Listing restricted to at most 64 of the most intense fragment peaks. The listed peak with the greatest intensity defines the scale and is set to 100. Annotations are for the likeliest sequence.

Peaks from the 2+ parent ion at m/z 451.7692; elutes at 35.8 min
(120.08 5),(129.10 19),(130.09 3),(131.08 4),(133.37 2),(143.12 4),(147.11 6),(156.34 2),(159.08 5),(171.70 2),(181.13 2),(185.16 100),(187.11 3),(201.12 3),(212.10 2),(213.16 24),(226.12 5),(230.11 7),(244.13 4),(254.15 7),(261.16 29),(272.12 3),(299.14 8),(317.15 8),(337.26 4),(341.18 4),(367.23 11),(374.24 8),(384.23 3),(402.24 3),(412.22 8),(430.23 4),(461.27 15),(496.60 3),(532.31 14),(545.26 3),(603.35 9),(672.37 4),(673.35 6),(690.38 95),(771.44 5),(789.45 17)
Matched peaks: y1 +K at 147.11; y2 +N at 261.16; y3 +L at 374.24; y4 +S at 461.27; y5 +A at 532.31; y6 +A at 603.35; y7 +S at 690.38; y8 +V at 789.45; b2 +IV at 213.16; y1-H2O at 129.10; y1-NH3 at 130.09; y2-NH3 at 244.13; y7-H2O at 672.37; y7-NH3 at 673.35; y8-H2O at 771.44; a2 at 185.16; int SA-CO at 131.08; int SA at 159.08; int VS at 187.11; int SL at 201.12; int SAA-H2O at 212.10; int SAA at 230.11; int SAAS at 317.15
Candidates, best first: {"IVSAASLNK": "secure"}
Precursor mass error: +0.6 ppm
Bond coverage: 8 of 8
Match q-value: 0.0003
From protein: Histone-lysine N-methyltransferase EHMT1 isoform X1 (LOC113494615, A0A7E5VKM2)
Location: 626-634
Neutral mass: 901.524 Da
Order not fixed by the main ion series: none

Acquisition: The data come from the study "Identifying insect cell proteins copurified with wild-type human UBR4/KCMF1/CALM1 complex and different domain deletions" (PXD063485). Sample origin: Trichoplusia ni. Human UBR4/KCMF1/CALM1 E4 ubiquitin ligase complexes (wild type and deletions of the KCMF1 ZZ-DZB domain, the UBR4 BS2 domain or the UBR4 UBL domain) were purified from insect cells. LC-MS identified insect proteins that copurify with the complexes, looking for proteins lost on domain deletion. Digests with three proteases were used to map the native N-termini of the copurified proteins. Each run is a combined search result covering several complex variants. Sample conditions: strain: High Five cells; material: purified recombinant human UBR4/KCMF1/CALM1 complex with copurified insect proteins; extract: HisTrap affinity and size-exclusion purification. Digestion enzyme: trypsin. The mass spectrometer used was Orbitrap Exploris 480, with HCD as the fragmentation method.